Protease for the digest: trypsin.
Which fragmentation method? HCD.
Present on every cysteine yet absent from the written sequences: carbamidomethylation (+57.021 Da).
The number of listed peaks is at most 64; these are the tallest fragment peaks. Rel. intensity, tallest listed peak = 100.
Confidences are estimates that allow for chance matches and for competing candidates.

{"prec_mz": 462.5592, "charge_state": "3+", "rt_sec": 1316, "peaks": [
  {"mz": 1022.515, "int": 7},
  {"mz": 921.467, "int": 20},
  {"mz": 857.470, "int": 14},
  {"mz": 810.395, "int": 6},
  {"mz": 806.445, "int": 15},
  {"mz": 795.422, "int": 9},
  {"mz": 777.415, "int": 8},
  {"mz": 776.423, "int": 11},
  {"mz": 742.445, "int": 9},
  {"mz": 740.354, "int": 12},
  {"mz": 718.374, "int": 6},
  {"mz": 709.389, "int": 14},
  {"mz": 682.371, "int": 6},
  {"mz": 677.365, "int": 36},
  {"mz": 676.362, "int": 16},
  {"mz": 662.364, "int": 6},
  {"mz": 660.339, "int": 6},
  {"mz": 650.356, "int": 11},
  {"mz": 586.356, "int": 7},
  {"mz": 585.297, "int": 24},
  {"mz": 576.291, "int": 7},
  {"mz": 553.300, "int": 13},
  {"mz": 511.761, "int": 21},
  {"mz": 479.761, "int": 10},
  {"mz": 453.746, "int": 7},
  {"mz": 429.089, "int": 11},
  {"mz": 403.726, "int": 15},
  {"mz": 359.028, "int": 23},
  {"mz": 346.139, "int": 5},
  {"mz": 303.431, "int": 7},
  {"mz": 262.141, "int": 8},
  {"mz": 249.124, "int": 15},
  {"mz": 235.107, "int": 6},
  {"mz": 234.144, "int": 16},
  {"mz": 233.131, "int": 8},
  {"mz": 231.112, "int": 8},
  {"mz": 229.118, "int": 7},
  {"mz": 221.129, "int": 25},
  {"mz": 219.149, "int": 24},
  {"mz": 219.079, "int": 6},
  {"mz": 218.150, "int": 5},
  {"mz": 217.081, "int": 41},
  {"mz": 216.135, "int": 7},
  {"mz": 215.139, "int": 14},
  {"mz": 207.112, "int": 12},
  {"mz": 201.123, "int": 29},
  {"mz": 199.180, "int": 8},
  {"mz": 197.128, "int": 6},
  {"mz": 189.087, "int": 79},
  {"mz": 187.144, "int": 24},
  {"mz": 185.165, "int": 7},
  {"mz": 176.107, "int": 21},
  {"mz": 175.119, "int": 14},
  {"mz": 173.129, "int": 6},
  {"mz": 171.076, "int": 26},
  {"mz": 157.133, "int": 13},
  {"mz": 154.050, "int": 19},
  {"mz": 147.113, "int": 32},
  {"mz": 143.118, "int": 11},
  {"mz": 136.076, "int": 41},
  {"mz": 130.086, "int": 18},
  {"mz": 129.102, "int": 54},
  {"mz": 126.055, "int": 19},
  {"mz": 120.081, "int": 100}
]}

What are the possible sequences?
SEFTDGVM(ox)KLDK
Estimated probability: 99%
Next best: nothing close

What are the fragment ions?
147.11 y1
262.14 y2
650.36 y5
806.45 y7
403.73 y7²⁺
921.47 y8
1022.52 y9
511.76 y9²⁺
585.30 y10²⁺
217.08 b2
129.10 y1-H2O
130.09 y1-NH3
586.36 y5-CH4SO
742.45 y7-CH4SO
857.47 y8-CH4SO
479.76 y9-CH4SO²⁺
553.30 y10-CH4SO²⁺
576.29 y10-H2O²⁺
346.14 b3-H2O
189.09 a2
120.08 immonium F

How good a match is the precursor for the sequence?
Since the calculated m/z is 462.5588, the error works out to +1.0 ppm.

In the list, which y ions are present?
y1, y2, y5, y7, y8, y9 and y10.

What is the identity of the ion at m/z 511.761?
Ion: y9²⁺. m/z: 511.761. Corresponds to the last 9 residues (TDGVMKLDK), charge 2+.

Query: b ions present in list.
b2.